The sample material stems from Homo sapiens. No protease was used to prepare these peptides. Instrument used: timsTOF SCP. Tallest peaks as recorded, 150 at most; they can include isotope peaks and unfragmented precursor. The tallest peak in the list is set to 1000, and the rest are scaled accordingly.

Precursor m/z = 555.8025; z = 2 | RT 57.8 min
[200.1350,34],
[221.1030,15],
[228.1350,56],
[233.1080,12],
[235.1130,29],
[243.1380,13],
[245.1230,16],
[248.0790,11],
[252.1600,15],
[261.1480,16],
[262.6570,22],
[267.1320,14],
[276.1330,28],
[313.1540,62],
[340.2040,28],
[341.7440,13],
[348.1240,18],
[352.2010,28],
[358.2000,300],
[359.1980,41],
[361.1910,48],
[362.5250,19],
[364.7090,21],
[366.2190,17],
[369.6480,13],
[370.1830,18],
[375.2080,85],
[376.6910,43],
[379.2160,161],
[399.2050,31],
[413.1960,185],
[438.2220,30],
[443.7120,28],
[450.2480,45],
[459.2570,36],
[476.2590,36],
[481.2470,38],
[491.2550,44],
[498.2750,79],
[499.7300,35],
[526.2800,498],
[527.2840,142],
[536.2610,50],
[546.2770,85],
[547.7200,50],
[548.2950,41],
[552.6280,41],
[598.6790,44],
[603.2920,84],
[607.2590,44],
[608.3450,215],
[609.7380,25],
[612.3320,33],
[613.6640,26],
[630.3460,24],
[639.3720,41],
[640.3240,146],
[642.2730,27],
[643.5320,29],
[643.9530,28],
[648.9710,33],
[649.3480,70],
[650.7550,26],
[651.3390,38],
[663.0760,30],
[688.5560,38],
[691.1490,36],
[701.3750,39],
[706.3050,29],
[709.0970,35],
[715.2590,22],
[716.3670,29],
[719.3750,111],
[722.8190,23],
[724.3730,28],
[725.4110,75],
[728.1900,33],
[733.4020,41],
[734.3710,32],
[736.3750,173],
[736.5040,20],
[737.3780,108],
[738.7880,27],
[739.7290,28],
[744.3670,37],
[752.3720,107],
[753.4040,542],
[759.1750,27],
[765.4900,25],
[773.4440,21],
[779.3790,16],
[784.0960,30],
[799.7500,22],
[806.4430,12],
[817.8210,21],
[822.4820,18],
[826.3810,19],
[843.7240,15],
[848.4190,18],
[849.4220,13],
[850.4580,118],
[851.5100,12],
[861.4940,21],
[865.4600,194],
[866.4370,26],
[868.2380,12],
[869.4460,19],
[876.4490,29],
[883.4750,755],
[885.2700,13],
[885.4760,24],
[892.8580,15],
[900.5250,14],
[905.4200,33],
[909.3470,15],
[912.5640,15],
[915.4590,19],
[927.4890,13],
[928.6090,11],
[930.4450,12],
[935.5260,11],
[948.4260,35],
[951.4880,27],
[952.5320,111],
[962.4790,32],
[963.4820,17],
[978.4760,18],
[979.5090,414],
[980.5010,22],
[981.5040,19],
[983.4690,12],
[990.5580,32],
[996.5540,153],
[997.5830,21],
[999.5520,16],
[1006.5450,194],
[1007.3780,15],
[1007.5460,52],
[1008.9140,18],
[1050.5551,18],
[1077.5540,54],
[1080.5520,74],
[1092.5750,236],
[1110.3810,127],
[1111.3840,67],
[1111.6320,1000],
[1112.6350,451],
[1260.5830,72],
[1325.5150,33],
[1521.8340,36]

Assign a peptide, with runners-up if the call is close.
1. NLFQHLPEL (confidence 99%)

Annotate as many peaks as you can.
228.1350 b(2)
243.1380 y(2)-H2O
261.1480 y(2)
358.2000 y(3)
359.1980 y(3)+i
375.2080 b(3)
379.2160 QHL internal
413.1960 FQH internal
476.2590 QHLP internal
481.2470 b(8)-H2O(2+)
526.2800 LFQH internal
527.2840 LFQH internal+i
608.3450 y(5)
612.3320 a(5)
640.3240 b(5)
719.3750 y(6)-NH3
725.4110 a(6)
753.4040 b(6)
850.4580 b(7)
865.4600 y(7)-H2O
866.4370 y(7)-NH3
883.4750 y(7)
962.4790 b(8)-NH3
963.4820 b(8)-NH3+i
979.5090 b(8)
980.5010 b(8)+i
981.5040 b(8)+2i
996.5540 y(8)

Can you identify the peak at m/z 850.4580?
At m/z 850.4580: b(7), corresponding to the first 7 residues (NLFQHLP), charge 1+.

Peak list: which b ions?
b2, b3, b5, b6, b7 and b8.

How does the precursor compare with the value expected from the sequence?
The calculated m/z comes out at 555.8007, for an error of +3.2 ppm.